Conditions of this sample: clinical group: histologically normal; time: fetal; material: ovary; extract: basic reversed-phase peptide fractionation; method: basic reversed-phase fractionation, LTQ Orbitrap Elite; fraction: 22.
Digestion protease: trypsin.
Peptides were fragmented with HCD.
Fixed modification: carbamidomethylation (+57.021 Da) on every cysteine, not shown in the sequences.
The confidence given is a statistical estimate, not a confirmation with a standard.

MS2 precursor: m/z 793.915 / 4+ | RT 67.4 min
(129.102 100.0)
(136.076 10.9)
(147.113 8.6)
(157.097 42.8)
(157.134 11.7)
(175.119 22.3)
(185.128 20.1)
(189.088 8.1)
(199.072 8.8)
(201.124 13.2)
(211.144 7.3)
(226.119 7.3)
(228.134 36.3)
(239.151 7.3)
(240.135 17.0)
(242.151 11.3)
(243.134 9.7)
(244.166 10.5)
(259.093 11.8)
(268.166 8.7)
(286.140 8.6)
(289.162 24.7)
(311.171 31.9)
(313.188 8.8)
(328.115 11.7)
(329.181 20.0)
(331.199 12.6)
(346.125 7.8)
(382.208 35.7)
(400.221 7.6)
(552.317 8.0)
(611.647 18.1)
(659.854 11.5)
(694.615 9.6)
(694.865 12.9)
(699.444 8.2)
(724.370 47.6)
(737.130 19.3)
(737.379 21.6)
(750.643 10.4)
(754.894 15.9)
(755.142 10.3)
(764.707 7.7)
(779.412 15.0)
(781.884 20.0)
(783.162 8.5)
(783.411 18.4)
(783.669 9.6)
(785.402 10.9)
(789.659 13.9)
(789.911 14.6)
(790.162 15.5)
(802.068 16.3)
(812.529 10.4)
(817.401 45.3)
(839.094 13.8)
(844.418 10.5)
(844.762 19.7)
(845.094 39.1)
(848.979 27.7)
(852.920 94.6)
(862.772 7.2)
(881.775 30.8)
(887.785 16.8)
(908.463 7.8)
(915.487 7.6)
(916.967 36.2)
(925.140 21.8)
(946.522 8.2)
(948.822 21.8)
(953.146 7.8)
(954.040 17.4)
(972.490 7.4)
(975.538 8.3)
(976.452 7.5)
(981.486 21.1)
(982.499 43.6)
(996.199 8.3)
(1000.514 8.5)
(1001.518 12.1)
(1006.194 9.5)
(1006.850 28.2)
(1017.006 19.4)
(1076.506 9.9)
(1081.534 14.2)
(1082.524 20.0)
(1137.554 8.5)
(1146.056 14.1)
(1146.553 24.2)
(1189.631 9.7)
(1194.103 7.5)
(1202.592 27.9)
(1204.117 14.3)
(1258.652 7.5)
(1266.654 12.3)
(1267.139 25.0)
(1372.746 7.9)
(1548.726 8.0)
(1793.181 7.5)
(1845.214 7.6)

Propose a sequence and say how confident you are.
(+43.01)-LATALQKLEEAEKAADESERGMKVIENR, probability 99%

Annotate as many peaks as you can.
129.102 = a1; 157.097 = b1; 157.134 = internal AL-CO; 175.119 = y1; 185.128 = internal AL; 228.134 = b2; 242.151 = internal LQ; 243.134 = internal LE; 259.093 = internal EE; 289.162 = y2; 311.171 = b3-H2O; 313.188 = internal ALQ; 328.115 = internal ESE-H2O; 329.181 = b3; 346.125 = internal ESE; 382.208 = b4-H2O; 400.221 = b4; 611.647 = y16^3; 659.854 = y11^2; 724.370 = y12^2; 737.130 = y26^4; 737.379 = y26^4 iso1; 754.894 = y27^4; 755.142 = y27^4 iso1; 781.884 = y13^2; 789.659 = parent-NH3^4; 789.911 = parent-NH3^4 iso1; 790.162 = parent-NH3^4 iso2; 802.068 = y21^3; 817.401 = y14^2; 844.762 = y22^3; 845.094 = y22^3 iso1; 852.920 = y15^2; 908.463 = y16-NH3^2; 916.967 = y16^2; 925.140 = y24^3; 946.522 = y8; 948.822 = y25^3; 972.490 = y17-H2O^2; 981.486 = y17^2; 982.499 = y26^3; 1006.194 = y27^3; 1017.006 = y18^2; 1081.534 = y19^2; 1146.056 = y20^2; 1146.553 = y20^2 iso1; 1202.592 = y21^2